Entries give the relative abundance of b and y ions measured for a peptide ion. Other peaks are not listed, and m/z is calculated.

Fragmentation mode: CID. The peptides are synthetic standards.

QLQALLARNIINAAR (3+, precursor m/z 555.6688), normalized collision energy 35
175.119 → 2 <y1> / 216.122 → 1 <y4 2+> / 242.150 → 6 <b2> / 246.156 → 2 <y2> / 272.664 → 4 <y5 2+> /
317.193 → 2 <y3> / 370.208 → 3 <b3> / 431.236 → 36 <y4> / 441.246 → 2 <b4> / 447.780 → 3 <b8 2+> /
464.278 → 12 <y8 2+> / 499.796 → 63 <y9 2+> / 504.801 → 6 <b9 2+> / 544.320 → 100 <y5> / 561.343 → 2 <b10 2+> /
612.880 → 21 <y11 2+> / 617.885 → 4 <b11 2+> / 648.399 → 58 <y12 2+> / 657.404 → 5 <y6> / 667.414 → 29 <b6> /
710.425 → 2 <b13 2+> / 712.428 → 81 <y13 2+> / 738.451 → 2 <b7> / 768.970 → 3 <y14 2+> / 771.447 → 14 <y7>

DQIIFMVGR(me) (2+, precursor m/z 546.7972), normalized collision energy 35
189.135 → 3 <y1> / 244.093 → 44 <b2> / 246.156 → 19 <y2> / 345.224 → 16 <y3> / 357.177 → 58 <b3> /
425.254 → 2 <y7 2+> / 470.261 → 55 <b4> / 476.265 → 28 <y4> / 489.284 → 1 <y8 2+> / 617.329 → 18 <b5> /
623.333 → 100 <y5> / 736.417 → 93 <y6> / 748.370 → 13 <b6> / 847.438 → 21 <b7> / 849.502 → 53 <y7> /
904.460 → 5 <b8>

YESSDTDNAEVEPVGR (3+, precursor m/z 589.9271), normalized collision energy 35
175.119 → 1 <y1> / 214.634 → 10 <y4 2+> / 232.140 → 8 <y2> / 279.156 → 5 <y5 2+> / 293.113 → 5 <b2> /
328.690 → 13 <y6 2+> / 331.209 → 4 <y3> / 380.145 → 2 <b3> / 393.211 → 5 <y7 2+> / 428.262 → 100 <y4> /
467.177 → 2 <b4> / 485.751 → 4 <y9 2+> / 543.265 → 3 <y10 2+> / 557.304 → 75 <y5> / 582.204 → 19 <b5> /
656.373 → 51 <y6> / 683.252 → 2 <b6> / 694.818 → 2 <y13 2+> / 738.334 → 4 <y14 2+> / 785.415 → 49 <y7> /
798.279 → 3 <b7> / 856.452 → 2 <y8> / 983.359 → 2 <b9> / 1112.401 → 5 <b10> / 1211.470 → 2 <b11> /
1340.512 → 2 <b12>

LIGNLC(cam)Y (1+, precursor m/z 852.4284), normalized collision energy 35
284.197 → 2 <b3> / 342.112 → 53 <y2> / 398.240 → 55 <b4> / 455.196 → 25 <y3> / 511.324 → 100 <b5> /
569.239 → 10 <y4> / 626.260 → 80 <y5> / 671.354 → 78 <b6> / 739.344 → 12 <y6>

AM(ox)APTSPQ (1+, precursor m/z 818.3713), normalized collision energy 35
244.129 → 5 <y2> / 331.161 → 4 <y3> / 432.209 → 1 <y4> / 488.217 → 2 <b5> / 529.262 → 69 <y5> /
575.249 → 100 <b6> / 600.299 → 39 <y6> / 672.302 → 5 <b7>

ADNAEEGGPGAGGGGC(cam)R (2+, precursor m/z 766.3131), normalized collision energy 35
301.114 → 4 <b3> / 335.150 → 3 <y2> / 372.151 → 7 <b4> / 392.171 → 6 <y3> / 394.677 → 2 <y9 2+> /
449.193 → 11 <y4> / 451.698 → 1 <y11 2+> / 501.194 → 10 <b5> / 506.214 → 20 <y5> / 563.235 → 95 <y6> /
580.741 → 4 <y13 2+> / 616.260 → 7 <y14 2+> / 630.237 → 15 <b6> / 634.273 → 16 <y7> / 673.281 → 20 <y15 2+> /
687.258 → 8 <b7> / 691.294 → 7 <y8> / 730.795 → 2 <y16 2+> / 744.279 → 17 <b8> / 788.347 → 88 <y9> /
841.332 → 1 <b9> / 845.368 → 47 <y10> / 898.354 → 5 <b10> / 902.390 → 100 <y11> / 969.391 → 30 <b11> /
1026.412 → 6 <b12> / 1031.432 → 65 <y12> / 1083.434 → 4 <b13> / 1140.455 → 4 <b14> / 1160.475 → 26 <y13> /
1197.477 → 2 <b15> / 1231.512 → 6 <y14> / 1357.507 → 5 <b16>

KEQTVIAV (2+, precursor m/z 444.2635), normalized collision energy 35
189.123 → 40 <y2> / 258.145 → 1 <b2> / 302.207 → 28 <y3> / 350.205 → 10 <b6 2+> / 386.203 → 99 <b3> /
401.276 → 3 <y4> / 487.251 → 3 <b4> / 502.324 → 6 <y5> / 586.320 → 51 <b5> / 630.382 → 1 <y6> /
699.404 → 100 <b6> / 770.441 → 88 <b7>

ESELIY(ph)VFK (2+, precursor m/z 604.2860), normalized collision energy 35
217.082 → 1 <b2> / 294.181 → 8 <y2> / 346.124 → 3 <b3> / 393.250 → 10 <y3> / 431.727 → 11 <y6 2+> /
459.209 → 3 <b4> / 496.249 → 5 <y7 2+> / 539.765 → 4 <y8 2+> / 572.293 → 15 <b5> / 636.279 → 100 <y4> /
749.363 → 47 <y5> / 815.322 → 2 <b6> / 862.447 → 21 <y6> / 914.391 → 1 <b7> / 991.490 → 3 <y7> /
1061.459 → 8 <b8> / 1078.522 → 2 <y8>